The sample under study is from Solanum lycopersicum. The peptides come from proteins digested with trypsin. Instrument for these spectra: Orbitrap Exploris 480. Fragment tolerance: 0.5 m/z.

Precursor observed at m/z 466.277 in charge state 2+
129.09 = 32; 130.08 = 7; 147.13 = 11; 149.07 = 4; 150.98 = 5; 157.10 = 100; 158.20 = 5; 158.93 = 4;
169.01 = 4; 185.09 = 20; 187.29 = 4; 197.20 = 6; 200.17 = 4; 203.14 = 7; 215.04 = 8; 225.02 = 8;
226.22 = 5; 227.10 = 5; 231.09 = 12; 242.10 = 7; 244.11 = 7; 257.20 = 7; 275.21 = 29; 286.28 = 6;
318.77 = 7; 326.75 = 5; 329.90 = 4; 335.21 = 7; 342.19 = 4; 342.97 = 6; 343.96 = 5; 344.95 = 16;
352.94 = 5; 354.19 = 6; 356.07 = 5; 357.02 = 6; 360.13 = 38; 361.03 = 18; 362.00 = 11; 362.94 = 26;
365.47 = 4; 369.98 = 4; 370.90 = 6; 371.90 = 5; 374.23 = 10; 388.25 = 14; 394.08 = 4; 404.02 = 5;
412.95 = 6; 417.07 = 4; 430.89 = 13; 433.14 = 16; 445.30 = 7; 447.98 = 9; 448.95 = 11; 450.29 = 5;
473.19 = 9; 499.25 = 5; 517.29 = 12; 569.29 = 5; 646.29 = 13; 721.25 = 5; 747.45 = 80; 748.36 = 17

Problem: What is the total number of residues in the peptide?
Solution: 8 residues in total.

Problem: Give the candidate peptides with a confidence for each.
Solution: AITEEIKK [near certain, 99%]

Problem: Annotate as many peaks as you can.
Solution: y1-H2O 129.09; y1 147.13; a2 157.10; b2 185.09; y2-H2O 257.20; y2 275.21; b3 286.28; y6(2+) 374.23; y3 388.25; y7(2+) 430.89; y4-H2O 499.25; y4 517.29; y5 646.29; y6 747.45; y6 iso1 748.36

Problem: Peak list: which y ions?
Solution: y1, y2, y3, y4, y5, y6 and y7.

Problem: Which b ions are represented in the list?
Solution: b2 and b3.